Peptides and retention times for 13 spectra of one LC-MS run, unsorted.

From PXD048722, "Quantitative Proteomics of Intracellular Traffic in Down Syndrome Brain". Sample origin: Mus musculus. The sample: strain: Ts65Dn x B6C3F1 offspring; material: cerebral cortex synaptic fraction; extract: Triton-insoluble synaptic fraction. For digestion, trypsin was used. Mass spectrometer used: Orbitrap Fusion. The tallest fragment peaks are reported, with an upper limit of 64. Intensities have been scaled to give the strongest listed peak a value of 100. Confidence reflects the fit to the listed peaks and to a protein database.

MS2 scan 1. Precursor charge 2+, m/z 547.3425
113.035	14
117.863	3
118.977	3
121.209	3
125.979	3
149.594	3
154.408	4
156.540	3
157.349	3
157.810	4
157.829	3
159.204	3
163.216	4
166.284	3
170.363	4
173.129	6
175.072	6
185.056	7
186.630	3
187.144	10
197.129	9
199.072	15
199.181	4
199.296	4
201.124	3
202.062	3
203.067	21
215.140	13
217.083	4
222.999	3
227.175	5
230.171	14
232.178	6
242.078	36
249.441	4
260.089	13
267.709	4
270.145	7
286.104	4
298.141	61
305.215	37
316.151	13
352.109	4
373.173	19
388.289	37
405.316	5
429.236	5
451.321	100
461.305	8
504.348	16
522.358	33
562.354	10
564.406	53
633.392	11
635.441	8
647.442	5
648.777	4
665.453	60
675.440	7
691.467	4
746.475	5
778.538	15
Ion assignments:
y1 +K(+304.21): 451.321
y2 +L: 564.406
y3 +T: 665.453
y4 +L: 778.538
b2 +DS: 203.067
b3 +L: 316.151
b4 +L: 429.236
y3-H2O: 647.442
b2-H2O: 185.056
b3-H2O: 298.141
a2: 175.072
int. SL-CO: 173.129
int. LT-CO: 187.144
int. LT-H2O: 197.129
int. LL-CO: 199.181
int. SL: 201.124
int. LT: 215.140
int. LL: 227.175
intact tag: 305.215
Rank 1: DSLLTLK(+304.21) (high, 98%)
Recorded at 125.7 min

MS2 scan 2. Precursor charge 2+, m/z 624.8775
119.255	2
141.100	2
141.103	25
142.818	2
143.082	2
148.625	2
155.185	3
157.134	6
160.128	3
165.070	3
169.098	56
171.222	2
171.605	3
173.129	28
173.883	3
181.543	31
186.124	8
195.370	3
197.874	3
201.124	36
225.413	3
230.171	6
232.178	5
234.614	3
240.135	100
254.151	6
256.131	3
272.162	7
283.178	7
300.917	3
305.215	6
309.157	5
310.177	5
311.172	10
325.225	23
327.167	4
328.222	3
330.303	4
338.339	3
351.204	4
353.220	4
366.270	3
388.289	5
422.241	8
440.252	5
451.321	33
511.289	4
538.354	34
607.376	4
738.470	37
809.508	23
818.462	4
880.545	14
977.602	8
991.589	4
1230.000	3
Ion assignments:
y1 +K(+304.21): 451.321
y2 +S: 538.354
y4 +IS: 738.470
y5 +A: 809.508
y6 +A: 880.545
y7 +P: 977.602
b2 +SL: 201.124
b3 +A: 272.162
b5 +PA: 440.252
b6 +A: 511.289
y3-H2O: 607.376
b3-H2O: 254.151
b4-H2O: 351.204
b5-H2O: 422.241
a2: 173.129
int. AP-CO: 141.103
int. AA: 143.082
int. AP: 169.098
int. APA: 240.135
int. APAA: 311.172
int. LAPA: 353.220
intact tag: 305.215
Rank 1: SLAPAAISSK(+304.21) (high, 99%)
Recorded at 80.8 min

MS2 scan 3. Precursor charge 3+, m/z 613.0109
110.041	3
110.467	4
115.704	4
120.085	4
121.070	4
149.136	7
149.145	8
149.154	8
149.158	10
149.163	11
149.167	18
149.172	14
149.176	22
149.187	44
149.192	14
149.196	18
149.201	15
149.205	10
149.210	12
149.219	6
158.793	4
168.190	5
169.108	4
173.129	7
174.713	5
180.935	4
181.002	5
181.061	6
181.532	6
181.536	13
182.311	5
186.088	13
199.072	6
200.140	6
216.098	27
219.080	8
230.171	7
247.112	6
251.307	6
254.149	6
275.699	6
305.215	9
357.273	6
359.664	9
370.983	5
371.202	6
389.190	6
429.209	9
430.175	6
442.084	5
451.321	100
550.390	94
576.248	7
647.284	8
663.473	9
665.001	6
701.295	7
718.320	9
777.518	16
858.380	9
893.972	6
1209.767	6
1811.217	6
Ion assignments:
y1 +K(+304.21): 451.321
y2 +V: 550.390
y2++: 275.699
y3 +I: 663.473
y4 +N: 777.518
b2 +SQ: 216.098
b4 +NV: 429.209
b5 +M(+15.99): 576.248
b6 +A: 647.284
b7 +A: 718.320
b2-NH3: 199.072
b7-NH3: 701.295
b9-H2O: 858.380
int. AN: 186.088
int. M(+15.99)A: 219.080
int. VM(+15.99): 247.112
int. VM(+15.99)AA: 389.190
intact tag: 305.215
Rank 1: SQNVM(+15.99)AAASIANIVK(+304.21) (high, 99%)
Recorded at 130.0 min

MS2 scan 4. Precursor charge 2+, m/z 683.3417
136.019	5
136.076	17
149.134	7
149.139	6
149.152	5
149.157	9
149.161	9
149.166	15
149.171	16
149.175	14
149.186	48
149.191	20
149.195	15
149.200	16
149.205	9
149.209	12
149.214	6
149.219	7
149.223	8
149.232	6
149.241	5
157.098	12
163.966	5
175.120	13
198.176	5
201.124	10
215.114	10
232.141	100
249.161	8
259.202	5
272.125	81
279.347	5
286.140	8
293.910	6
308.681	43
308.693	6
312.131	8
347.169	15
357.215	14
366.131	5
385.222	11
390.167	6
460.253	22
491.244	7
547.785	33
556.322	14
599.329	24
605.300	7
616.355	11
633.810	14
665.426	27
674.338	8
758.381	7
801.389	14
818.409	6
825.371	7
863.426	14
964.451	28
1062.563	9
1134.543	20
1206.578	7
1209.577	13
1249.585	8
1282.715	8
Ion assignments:
y1 +R: 175.120
y2 +G: 232.141
y3 +D: 347.169
y5 +LR: 616.355
y7 +SD: 818.409
y8++ +Y: 491.244
y9++ +L: 547.785
y10++ +D: 605.300
y11++ +G: 633.810
b2 +VG: 157.098
b3 +D: 272.125
b10: 1134.543
y2-NH3: 215.114
y5-NH3: 599.329
y7-NH3: 801.389
y8-NH3: 964.451
y11-NH3: 1249.585
precursor-H2O++: 674.338
int. GDL: 286.140
int. YSD: 366.131
int. DLR: 385.222
immonium Y: 136.076
Rank 1: VGDLYSDLRDGR (high, 99%)
Recorded at 68.9 min

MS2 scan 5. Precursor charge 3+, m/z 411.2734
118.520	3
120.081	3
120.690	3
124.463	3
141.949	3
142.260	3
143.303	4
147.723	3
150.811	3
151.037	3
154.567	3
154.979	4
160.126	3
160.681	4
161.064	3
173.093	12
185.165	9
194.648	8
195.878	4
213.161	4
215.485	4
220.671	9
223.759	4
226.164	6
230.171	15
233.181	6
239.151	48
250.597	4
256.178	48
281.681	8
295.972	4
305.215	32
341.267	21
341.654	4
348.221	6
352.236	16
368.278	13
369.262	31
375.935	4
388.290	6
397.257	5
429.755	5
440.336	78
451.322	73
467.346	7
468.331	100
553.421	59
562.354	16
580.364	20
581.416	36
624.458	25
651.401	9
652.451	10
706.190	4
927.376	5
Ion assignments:
y1 +K(+304.21): 451.322
y1++: 226.164
y2 +E: 580.364
y3 +A: 651.401
b2 +VR: 256.178
b3 +L: 369.262
b4 +V: 468.331
b5 +I: 581.416
b6 +A: 652.451
y2-H2O: 562.354
y2-H2O++: 281.681
b2-NH3: 239.151
b3-NH3: 352.236
a3: 341.267
a4: 440.336
a5: 553.421
a6: 624.458
int. LV-CO: 185.165
int. LV: 213.161
intact tag: 305.215
Rank 1: VRLVIAEK(+304.21) (high, 99%)
Recorded at 83.1 min

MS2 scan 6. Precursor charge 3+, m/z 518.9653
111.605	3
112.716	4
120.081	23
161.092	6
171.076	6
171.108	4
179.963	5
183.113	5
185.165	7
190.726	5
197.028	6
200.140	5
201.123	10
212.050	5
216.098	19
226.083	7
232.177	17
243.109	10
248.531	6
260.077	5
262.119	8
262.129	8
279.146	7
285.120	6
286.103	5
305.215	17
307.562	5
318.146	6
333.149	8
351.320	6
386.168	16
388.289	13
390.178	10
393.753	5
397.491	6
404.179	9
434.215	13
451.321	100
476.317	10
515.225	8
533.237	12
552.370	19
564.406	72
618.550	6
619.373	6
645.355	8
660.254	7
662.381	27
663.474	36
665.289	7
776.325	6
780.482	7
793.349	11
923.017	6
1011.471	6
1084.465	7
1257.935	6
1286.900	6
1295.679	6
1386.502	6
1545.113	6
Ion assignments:
y1 +K(+304.21): 451.321
y2 +L: 564.406
y3 +V: 663.474
b2 +TN: 216.098
b4 +ST: 404.179
b6 +FN: 665.289
b7 +Q: 793.349
b3-H2O: 285.120
b3-NH3: 286.103
b4-H2O: 386.168
b5-H2O: 533.237
b7-NH3: 776.325
int. NQ: 243.109
int. FN: 262.119
int. FNQ: 390.178
immonium F: 120.081
intact tag: 305.215
Rank 1: TNSTFNQVVLK(+304.21) (high, 99%)
Recorded at 108.7 min

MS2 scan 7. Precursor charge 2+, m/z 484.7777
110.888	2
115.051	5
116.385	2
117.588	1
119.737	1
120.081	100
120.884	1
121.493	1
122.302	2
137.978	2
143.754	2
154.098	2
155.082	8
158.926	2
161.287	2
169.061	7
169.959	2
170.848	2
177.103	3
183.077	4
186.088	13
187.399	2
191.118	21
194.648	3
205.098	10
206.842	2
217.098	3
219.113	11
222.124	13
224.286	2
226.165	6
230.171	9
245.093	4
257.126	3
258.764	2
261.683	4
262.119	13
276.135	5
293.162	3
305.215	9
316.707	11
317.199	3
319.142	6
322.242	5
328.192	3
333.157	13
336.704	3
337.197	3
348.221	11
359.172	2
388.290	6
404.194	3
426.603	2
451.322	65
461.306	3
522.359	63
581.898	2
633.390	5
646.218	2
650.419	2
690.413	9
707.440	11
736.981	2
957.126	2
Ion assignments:
y1 +K(+304.21): 451.322
y2 +A: 522.359
y3 +Q: 650.419
y4 +G: 707.440
b2 +FG: 205.098
b3 +G: 262.119
b4 +G: 319.142
y3-NH3: 633.390
y4-NH3: 690.413
a2: 177.103
int. GG: 115.051
int. GQ: 186.088
int. GQA: 257.126
immonium F: 120.081
intact tag: 305.215
Rank 1: FGGGQAK(+304.21) (fairly high, 95%)
Recorded at 76.7 min

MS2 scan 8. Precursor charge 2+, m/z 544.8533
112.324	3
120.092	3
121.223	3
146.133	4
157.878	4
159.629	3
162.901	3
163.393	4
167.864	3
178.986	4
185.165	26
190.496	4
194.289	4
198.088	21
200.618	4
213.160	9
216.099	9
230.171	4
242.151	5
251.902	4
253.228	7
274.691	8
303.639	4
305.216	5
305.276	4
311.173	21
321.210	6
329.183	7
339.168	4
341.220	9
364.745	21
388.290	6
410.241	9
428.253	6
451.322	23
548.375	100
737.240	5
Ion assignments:
y1 +K(+304.21): 451.322
y2 +P: 548.375
b2 +VI: 213.160
b3 +Q: 341.220
b4 +S: 428.253
b4-H2O: 410.241
a2: 185.165
int. QS-H2O: 198.088
int. QS: 216.099
int. IQ: 242.151
int. IQS-H2O: 311.173
int. IQS: 329.183
intact tag: 305.216
Rank 1: VIQSLPK(+304.21) (high, 98%)
Recorded at 74.0 min

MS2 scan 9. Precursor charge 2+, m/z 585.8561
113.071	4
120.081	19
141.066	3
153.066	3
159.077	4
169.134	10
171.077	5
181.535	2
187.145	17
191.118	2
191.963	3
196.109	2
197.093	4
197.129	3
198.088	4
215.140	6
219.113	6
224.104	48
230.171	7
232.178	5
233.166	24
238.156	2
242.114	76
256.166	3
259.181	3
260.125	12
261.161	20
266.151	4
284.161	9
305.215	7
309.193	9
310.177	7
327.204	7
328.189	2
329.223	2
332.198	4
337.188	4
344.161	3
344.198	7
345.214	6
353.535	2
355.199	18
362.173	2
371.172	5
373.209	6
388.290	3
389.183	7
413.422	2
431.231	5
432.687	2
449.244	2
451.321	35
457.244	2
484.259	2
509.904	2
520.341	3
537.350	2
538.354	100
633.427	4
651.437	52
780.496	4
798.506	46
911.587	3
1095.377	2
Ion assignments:
y1 +K(+304.21): 451.321
y2 +S: 538.354
y3 +L: 651.437
y4 +F: 798.506
y5 +I: 911.587
b2 +AS: 159.077
b3 +T: 260.125
b4 +I: 373.209
y2-H2O: 520.341
y3-H2O: 633.427
y4-H2O: 780.496
b2-H2O: 141.066
b3-H2O: 242.114
b4-H2O: 355.199
a4: 345.214
int. TI-CO: 187.145
int. TI-H2O: 197.129
int. TI: 215.140
int. IF-CO: 233.166
int. IF: 261.161
int. STIF: 449.244
immonium F: 120.081
intact tag: 305.215
Rank 1: ASTIFLSK(+304.21) (high, 99%)
Recorded at 110.2 min

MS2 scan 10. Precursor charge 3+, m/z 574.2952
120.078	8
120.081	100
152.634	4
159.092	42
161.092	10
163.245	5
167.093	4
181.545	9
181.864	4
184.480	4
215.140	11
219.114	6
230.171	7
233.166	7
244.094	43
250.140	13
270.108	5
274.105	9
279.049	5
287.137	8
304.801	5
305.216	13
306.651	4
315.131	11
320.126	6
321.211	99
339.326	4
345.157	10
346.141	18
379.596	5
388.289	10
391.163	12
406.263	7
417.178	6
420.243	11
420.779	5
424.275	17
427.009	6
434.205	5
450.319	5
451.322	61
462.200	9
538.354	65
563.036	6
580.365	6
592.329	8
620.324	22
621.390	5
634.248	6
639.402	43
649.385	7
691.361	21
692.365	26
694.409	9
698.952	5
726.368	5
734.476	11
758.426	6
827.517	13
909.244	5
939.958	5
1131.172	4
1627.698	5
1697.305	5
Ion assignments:
y1 +K(+304.21): 451.322
y2 +S: 538.354
y3 +T: 639.402
b3 +AGD: 244.094
b4 +A: 315.131
b5 +F: 462.200
b7 +GD: 634.248
y3-H2O: 621.390
y4-H2O: 734.476
a4: 287.137
a5: 434.205
int. GDT: 274.105
int. FGD: 320.126
int. GDAF: 391.163
immonium F: 120.081
intact tag: 305.216
Rank 1: AGDAFGDTSFLTSK(+304.21) (high, 99%)
Recorded at 136.3 min

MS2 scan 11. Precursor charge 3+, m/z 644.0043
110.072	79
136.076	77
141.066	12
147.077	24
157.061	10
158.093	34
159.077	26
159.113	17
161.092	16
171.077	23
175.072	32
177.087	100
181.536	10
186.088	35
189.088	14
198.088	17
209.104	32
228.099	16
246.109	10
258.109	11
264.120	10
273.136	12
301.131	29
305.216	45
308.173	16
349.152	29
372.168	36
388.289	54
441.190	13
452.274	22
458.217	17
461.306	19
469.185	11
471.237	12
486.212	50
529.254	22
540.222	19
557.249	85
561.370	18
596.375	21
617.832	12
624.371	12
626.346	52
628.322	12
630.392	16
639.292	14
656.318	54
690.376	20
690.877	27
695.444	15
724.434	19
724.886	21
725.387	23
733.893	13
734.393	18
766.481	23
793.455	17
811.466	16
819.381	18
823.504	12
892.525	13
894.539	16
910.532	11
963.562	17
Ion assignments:
y2 +SA: 177.087
y3 +S: 264.120
b2 +NA: 186.088
b3 +Y: 349.152
b4 +H: 486.212
b5 +A: 557.249
b6 +V: 656.318
b7 +Y: 819.381
b8++ +K(+304.21): 626.346
b9++ +Q: 690.376
b10++ +S: 733.893
y2-H2O: 159.077
y3-H2O: 246.109
b4-NH3: 469.185
b5-NH3: 540.222
b6-NH3: 639.292
b8-NH3++: 617.832
b10-H2O++: 724.886
a2: 158.093
a4: 458.217
a5: 529.254
a6: 628.322
int. SS-CO: 147.077
int. SS-H2O: 157.061
int. TS-CO: 161.092
int. TS-H2O: 171.077
int. SS: 175.072
int. TS: 189.088
int. HA: 209.104
int. YH-CO: 273.136
int. YH: 301.131
int. HAV: 308.173
int. AYH: 372.168
int. YHAV: 471.237
int. K(+304.21)Q: 561.370
int. YK(+304.21): 596.375
int. VYK(+304.21): 695.444
int. YK(+304.21)Q: 724.434
int. AVYK(+304.21): 766.481
int. YK(+304.21)QS: 811.466
int. VYK(+304.21)Q: 823.504
immonium H: 110.072
immonium Y: 136.076
intact tag: 305.216
b9++ 13C: 690.877
b10-H2O++ 13C: 725.387
b10++ 13C: 734.393
Rank 1: NAYHAVYK(+304.21)QSVTSSA (high, 99%)
Recorded at 54.8 min

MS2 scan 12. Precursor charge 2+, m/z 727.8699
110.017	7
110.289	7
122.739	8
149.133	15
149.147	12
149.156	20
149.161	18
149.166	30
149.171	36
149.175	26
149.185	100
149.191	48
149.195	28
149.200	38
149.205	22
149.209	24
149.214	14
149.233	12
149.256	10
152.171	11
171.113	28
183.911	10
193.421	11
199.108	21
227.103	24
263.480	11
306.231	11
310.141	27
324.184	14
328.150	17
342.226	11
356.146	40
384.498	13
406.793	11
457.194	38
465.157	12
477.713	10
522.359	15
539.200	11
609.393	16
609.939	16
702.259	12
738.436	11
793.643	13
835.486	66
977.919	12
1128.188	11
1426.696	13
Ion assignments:
y2 +AK(+304.21): 522.359
y3 +S: 609.393
y4 +E: 738.436
y5 +P: 835.486
b2 +TP: 199.108
b3 +E: 328.150
b4 +E: 457.194
b3-H2O: 310.141
a2: 171.113
int. PEE: 356.146
Rank 1: TPEEYPESAK(+304.21) (high, 99%)
Recorded at 47.6 min

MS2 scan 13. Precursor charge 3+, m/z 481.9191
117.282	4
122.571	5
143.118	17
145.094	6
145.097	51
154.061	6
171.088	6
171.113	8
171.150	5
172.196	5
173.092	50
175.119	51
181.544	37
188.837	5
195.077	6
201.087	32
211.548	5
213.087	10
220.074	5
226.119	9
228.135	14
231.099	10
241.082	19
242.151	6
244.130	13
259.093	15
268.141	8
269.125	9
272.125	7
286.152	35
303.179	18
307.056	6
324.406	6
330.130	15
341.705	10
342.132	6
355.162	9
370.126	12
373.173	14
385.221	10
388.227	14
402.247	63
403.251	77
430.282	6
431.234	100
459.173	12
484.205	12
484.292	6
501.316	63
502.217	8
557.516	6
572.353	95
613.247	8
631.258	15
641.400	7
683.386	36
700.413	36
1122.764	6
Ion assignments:
y1 +R: 175.119
y2 +Q: 303.179
y3 +V: 402.247
y4 +V: 501.316
y5 +A: 572.353
y6 +Q: 700.413
b2 +TA: 173.092
b3 +A: 244.130
b4 +E: 373.173
b5 +E: 502.217
b6 +E: 631.258
y2-NH3: 286.152
y3-NH3: 385.221
y4-NH3: 484.292
y6-NH3: 683.386
b3-H2O: 226.119
b4-H2O: 355.162
b5-H2O: 484.205
b6-H2O: 613.247
a2: 145.097
int. AV-CO: 143.118
int. AV: 171.113
int. AE: 201.087
int. VQ: 228.135
int. EE-CO: 231.099
int. EE-H2O: 241.082
int. LQ: 242.151
int. EE: 259.093
int. AAE: 272.125
int. AEE: 330.130
int. AEEE: 459.173
Rank 1: TAAEEELQAVVQR (high, 99%)
Recorded at 95.9 min